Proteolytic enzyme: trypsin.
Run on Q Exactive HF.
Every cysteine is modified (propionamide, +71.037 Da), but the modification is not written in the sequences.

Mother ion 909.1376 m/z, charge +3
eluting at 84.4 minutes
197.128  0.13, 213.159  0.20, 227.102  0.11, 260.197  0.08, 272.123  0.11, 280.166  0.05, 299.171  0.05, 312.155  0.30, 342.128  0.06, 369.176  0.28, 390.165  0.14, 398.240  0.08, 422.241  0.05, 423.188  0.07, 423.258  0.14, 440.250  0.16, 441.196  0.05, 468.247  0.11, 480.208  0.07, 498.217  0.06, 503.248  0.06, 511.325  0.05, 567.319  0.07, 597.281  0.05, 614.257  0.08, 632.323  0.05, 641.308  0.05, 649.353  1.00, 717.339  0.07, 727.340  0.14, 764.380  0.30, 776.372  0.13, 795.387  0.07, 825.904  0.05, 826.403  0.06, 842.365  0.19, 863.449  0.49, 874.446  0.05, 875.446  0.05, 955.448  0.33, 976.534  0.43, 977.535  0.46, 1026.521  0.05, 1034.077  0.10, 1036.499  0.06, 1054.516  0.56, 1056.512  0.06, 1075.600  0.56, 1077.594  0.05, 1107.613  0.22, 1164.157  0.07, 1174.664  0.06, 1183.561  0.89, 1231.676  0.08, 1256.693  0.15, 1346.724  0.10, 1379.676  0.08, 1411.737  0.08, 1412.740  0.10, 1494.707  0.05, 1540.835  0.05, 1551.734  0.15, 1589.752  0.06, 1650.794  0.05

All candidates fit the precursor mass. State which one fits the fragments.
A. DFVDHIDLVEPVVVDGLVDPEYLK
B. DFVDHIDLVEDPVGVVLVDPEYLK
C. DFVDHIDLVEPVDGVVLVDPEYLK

Select C (DFVDHIDLVEPVDGVVLVDPEYLK). The counts of b and y ions that match are 15 for A, 21 for B and 23 for C.

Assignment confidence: 0.99
Marked peaks:
197.13 → int PV
213.16 → int LV
227.10 → int EP
260.20 → y2
272.12 → int VDG
312.16 → int PVD
342.13 → int DPE
369.18 → int PVDG
390.17 → int PEY
423.26 → y3
441.20 → int EPVD
468.25 → int PVDGV
503.25 → int PEYL
614.26 → b5
632.32 → y5-17
649.35 → y5
727.34 → b6
764.38 → y6
776.37 → b14(2+)
825.90 → b15(2+)
826.40 → b15(2+) iso1
842.37 → b7
863.45 → y7
875.45 → b16(2+)
955.45 → b8
976.53 → y8
977.54 → y8 iso1
1026.52 → a9
1036.50 → b9-18
1054.52 → b9
1075.60 → y9
1174.66 → y10
1183.56 → b10
1231.68 → y11
1346.72 → y12
1379.68 → b12
1494.71 → b13
1551.73 → b14
1650.79 → b15